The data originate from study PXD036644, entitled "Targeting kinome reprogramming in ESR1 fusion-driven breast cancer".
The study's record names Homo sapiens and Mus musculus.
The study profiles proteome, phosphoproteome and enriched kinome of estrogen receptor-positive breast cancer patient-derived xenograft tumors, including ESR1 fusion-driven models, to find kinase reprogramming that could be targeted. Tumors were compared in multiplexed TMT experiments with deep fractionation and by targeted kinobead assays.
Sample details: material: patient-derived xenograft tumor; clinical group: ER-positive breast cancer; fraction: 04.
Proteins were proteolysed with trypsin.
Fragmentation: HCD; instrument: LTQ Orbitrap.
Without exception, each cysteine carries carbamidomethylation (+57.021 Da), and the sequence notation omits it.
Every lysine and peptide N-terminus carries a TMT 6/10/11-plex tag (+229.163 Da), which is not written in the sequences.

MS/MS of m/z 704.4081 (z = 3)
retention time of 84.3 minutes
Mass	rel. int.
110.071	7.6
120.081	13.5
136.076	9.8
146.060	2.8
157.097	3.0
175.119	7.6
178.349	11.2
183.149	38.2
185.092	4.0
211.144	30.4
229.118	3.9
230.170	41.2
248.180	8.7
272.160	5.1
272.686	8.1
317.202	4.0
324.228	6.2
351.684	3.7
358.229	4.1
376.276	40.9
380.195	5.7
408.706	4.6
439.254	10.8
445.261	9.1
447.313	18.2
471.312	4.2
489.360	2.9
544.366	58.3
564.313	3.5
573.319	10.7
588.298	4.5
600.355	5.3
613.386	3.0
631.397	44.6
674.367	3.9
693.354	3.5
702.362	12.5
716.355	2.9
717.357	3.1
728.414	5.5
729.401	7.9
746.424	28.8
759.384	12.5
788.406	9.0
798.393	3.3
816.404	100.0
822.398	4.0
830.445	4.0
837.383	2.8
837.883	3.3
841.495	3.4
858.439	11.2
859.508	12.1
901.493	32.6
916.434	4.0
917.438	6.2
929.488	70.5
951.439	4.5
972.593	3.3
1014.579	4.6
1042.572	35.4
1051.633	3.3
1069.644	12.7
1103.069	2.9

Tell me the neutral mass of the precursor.
Computed: 2110.202 Da. Method: (m/z − 1.00728) × 3.

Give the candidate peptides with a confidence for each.
SQQEGGILPLLDSPAK (0.99)

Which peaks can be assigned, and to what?
int. SP-CO 157.097, int. LP-CO 183.149, int. SP 185.092, int. LP 211.144, int. LD 229.118, intact tag 230.170, y3++ 272.686, b1 317.202, int. ILP 324.228, y1 376.276, int. PLLD 439.254, b2 445.261, y2 447.313, y3 544.366, b3 573.319, y4-H2O 613.386, y4 631.397, a4 674.367, b4 702.362, y5-H2O 728.414, y5-NH3 729.401, y5 746.424, b5 759.384, a6 788.406, b6-H2O 798.393, b6 816.404, y6-H2O 841.495, y6 859.508, a7 901.493, b7 929.488, y7 972.593, a8 1014.579, b8 1042.572, y8-H2O 1051.633, y8 1069.644

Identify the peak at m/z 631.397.
The ion y4 accounts for m/z 631.397: the last 4 residues (SPAK), charge 1+.

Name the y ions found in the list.
y1, y2, y3, y4, y5, y6, y7 and y8.

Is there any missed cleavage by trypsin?
Count: 0.